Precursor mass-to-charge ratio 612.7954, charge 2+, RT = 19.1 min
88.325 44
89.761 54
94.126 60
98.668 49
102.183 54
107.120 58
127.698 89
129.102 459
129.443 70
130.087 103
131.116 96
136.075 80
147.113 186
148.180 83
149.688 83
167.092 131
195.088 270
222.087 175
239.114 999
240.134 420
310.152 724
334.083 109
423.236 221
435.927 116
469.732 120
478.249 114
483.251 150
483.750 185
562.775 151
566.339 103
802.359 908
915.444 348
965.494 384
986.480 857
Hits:
1. THALPDEQADK | 0.90
Modified residues: none | Formula: C51H81N15O20 | Theoretical neutral mass: 1223.5782 Da | Precursor mass error: -1.6 ppm | Matched intensity: 60% | Bond coverage: 4 of 10 | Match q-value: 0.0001 | Protein: Lon protease (lon, A0A2M8TTH5) | Location: 136-146
Assigned peaks:
147.113: y1
802.359: y7
915.444: y8
986.480: y9
239.114: b2
310.152: b3
423.236: b4
129.102: y1-H2O
130.087: y1-NH3

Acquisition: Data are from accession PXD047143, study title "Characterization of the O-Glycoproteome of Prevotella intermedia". Material from Prevotella intermedia ATCC 25611 = DSM 20706 was analysed. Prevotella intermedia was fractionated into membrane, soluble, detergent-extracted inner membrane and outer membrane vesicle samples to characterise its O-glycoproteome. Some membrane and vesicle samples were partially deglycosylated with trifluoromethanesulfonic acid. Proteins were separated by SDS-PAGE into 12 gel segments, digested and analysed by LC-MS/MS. Sample details: strain: ATCC 25611. The peptides come from proteins digested with trypsin. Instrument for these spectra: Orbitrap Fusion Lumos.